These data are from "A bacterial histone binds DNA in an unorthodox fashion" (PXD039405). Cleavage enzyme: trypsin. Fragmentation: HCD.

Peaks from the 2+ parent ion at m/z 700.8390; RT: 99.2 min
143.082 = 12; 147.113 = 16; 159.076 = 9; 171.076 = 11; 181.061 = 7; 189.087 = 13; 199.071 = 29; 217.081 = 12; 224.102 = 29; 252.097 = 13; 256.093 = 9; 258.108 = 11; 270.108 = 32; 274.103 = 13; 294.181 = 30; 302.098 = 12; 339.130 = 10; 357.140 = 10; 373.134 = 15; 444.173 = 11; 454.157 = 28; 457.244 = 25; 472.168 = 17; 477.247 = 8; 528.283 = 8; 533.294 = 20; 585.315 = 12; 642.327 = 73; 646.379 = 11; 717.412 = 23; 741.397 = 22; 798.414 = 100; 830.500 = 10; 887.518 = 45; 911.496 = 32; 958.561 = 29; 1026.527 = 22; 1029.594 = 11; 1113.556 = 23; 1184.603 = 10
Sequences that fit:
  ESASDLGVGGAYFK, confident
Molecular formula: C62H93N15O22
Intensity explained: 61%
From protein: Uncharacterized protein (B9G79_05660, A0A1Z3N6I4)
Peak identities: y1 = 147.113; y2 = 294.181; y3 = 457.244; y4 = 528.283; y6 = 642.327; y7 = 741.397; y8 = 798.414; y9 = 911.496; y10 = 1026.527; y11 = 1113.556; y12 = 1184.603; b2 = 217.081; b2-H2O = 199.071; b3-H2O = 270.108; b4-H2O = 357.140; b5-H2O = 472.168; a2 = 189.087; int. SA = 159.076; int. ASD-H2O = 256.093; int. ASD = 274.103
Apparently also in the isolation window: AADDAAGLAISEGLK (2+), giving b2 = 143.082; b3 = 258.108; b4 = 373.134; b5 = 444.173; y5 = 533.294; y6 = 646.379; y7 = 717.412; y8 = 830.500; y9 = 887.518; y10 = 958.561; y11 = 1029.594